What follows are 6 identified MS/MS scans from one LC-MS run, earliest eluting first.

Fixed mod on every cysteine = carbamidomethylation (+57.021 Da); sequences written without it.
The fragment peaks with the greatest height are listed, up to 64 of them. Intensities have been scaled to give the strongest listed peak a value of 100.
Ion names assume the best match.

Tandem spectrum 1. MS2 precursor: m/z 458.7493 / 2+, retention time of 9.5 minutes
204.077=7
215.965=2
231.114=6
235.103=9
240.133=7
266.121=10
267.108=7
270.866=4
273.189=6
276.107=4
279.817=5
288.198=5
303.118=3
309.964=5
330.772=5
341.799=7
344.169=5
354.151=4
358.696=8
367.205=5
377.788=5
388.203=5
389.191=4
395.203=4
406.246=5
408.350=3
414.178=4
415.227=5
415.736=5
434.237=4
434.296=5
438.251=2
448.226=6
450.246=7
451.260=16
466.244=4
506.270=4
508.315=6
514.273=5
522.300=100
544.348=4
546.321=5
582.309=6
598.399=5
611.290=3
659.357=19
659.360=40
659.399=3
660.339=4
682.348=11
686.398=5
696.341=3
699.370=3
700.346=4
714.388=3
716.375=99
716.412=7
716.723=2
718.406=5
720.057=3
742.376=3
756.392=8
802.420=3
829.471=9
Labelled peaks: y4 (522.300) | y6 (716.375) | y5 (659.360) | y3 (451.260) | int. GHA (266.121) | y7 (829.471) | y6^2 (358.696) | prec-NH3^2 (450.246) | b3-H2O (240.133) | b5-H2O (448.226) | y2 (288.198) | a4 (367.205) | y7^2 (415.227) | b4 (395.203) | b5 (466.244) | y3-NH3 (434.237) | b6-H2O (611.290) | a7 (714.388) | y6-NH3 (699.370) | b7 (742.376)
Likeliest peptide: SLGHAYIR [very high]
Formula: C41H65N13O11
Mass error: -9.4 ppm
Protein's organism: Bos taurus

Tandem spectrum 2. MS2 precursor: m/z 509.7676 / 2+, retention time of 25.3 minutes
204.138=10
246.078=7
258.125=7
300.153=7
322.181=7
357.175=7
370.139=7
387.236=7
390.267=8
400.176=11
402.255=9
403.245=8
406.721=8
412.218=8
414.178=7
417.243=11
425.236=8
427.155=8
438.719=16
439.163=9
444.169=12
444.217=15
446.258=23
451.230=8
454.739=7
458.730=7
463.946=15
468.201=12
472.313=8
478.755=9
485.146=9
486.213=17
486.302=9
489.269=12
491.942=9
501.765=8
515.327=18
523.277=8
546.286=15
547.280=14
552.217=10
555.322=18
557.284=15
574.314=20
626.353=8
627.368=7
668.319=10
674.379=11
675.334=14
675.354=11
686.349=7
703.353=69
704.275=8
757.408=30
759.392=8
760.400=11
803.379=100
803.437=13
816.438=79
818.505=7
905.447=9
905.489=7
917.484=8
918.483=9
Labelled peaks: y7 (816.438) | y6 (703.353) | y4 (446.258) | y5 (574.314) | int. LEQD (486.213) | y5-NH3 (557.284) | y8 (917.484) | int. DLA (300.153) | int. QDL (357.175)
Likeliest peptide: TTLEQDLAK [very high]
Formula: C43H75N11O17
Mass error: -13.3 ppm
Protein's organism: Bos taurus

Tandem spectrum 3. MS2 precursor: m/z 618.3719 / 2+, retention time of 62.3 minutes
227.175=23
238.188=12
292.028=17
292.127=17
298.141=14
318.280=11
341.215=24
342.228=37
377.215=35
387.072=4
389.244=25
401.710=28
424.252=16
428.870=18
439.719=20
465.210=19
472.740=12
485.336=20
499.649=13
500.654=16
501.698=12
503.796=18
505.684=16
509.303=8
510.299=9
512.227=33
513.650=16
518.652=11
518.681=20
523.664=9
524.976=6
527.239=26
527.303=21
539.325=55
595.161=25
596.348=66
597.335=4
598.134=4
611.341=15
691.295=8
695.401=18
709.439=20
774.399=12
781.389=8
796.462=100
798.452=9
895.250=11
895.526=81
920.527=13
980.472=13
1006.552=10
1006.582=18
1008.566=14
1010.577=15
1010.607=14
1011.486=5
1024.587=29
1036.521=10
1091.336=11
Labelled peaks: y8 (796.462) | y9 (895.526) | y6 (596.348) | y5 (539.325) | b3 (341.215) | y10-NH3 (1006.552) | b5-H2O (509.303)
Likeliest peptide: VLQVSIGPGLPR [high]
Formula: C56H98N16O15
Mass error: -8.5 ppm
Protein's organism: Bos taurus

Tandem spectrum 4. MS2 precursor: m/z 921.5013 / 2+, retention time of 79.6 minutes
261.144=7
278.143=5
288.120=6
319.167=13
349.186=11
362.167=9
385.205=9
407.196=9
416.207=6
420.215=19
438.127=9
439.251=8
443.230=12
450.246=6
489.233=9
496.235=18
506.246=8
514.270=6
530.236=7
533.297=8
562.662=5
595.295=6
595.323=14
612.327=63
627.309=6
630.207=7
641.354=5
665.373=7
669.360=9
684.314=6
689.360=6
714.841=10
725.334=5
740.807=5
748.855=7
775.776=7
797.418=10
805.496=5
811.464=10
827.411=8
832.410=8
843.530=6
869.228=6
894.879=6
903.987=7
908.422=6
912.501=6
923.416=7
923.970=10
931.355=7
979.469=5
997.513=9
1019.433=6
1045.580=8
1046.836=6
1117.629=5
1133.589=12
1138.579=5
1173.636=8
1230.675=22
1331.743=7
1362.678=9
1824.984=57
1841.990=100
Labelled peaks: prec (1841.990) | b6 (612.327) | y13 (1230.675) | y4 (420.215) | b5-NH3 (496.235) | y3 (319.167) | b9 (797.418) | int. LEAA (385.205) | b7 (669.360) | y5 (533.297) | y12 (1173.636) | y10 (1045.580) | y14^2 (665.373) | b6-NH3 (595.295) | b10-NH3 (908.422) | prec-H2O^2 (912.501) | a7 (641.354) | b11-NH3 (979.469)
Likeliest peptide: QLEAAVGGAQALSLLTGSR [high]
Formula: C78H136N24O27
Mass error: -6.9 ppm
Protein's organism: Bos taurus

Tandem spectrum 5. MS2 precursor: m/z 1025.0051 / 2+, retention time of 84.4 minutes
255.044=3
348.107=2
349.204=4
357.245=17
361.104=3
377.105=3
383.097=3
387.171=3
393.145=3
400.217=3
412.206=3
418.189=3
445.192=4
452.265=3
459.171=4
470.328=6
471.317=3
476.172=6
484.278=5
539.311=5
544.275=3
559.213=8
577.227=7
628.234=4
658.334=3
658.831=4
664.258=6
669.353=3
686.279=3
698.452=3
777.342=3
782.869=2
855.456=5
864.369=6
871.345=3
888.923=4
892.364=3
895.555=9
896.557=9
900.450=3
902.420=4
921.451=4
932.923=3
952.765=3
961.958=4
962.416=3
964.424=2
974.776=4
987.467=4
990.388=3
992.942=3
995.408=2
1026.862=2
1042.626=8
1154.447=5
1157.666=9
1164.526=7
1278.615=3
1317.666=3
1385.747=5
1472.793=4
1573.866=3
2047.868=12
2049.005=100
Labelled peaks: prec (2049.005) | y3 (357.245) | y10 (1157.666) | y8 isotope (896.557) | y8 (895.555) | y9 (1042.626) | b5-H2O (559.213) | b5 (577.227) | b4 (476.172) | b6 (664.258) | a8 (864.369) | y4 (470.328) | b10 (1154.447) | y12 (1385.747) | y13 (1472.793) | b3 (377.105) | b8 (892.364) | y14 (1573.866)
Likeliest peptide: ECSVTSDLDFPTQVIPLK [high]
Formula: C90H145N21O31S
Mass error: -8.8 ppm
Protein's organism: Bos taurus

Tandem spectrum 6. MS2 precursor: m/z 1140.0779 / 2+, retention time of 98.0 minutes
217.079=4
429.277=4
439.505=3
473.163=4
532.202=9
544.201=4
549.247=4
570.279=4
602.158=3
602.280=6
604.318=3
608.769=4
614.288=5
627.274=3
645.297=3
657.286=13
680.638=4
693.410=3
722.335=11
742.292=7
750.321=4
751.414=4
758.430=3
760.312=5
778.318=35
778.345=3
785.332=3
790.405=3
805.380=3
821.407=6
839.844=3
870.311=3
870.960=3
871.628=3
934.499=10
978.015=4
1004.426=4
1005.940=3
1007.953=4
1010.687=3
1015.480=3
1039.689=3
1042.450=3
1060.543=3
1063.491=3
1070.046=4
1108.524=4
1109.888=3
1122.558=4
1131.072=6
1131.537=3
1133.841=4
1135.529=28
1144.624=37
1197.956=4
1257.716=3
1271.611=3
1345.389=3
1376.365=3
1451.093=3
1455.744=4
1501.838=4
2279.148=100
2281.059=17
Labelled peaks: prec (2279.148) | y10 (1144.624) | b7 (778.318) | b10 (1135.529) | y6 (722.335) | y8 (934.499) | b5-H2O (532.202) | prec-H2O^2 (1131.072) | y7 (821.407) | b7-H2O (760.312) | y13 (1501.838) | y13^2 (751.414) | b9-H2O (1004.426) | a7 (750.321) | b6-H2O (645.297) | y11 (1257.716)
Likeliest peptide: EGFDTLDPFIPILVSNYNPK [high]
Formula: C107H159N23O32
Mass error: -4.8 ppm
Protein's organism: Bos taurus

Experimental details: Species of origin: Bos taurus. Conditions of this sample: strain: Holstein (donor dams); material: pooled embryos; setting: developed in vivo; time: blastocyst. Proteolytic enzyme: trypsin. Acquisition instrument: timsTOF Pro.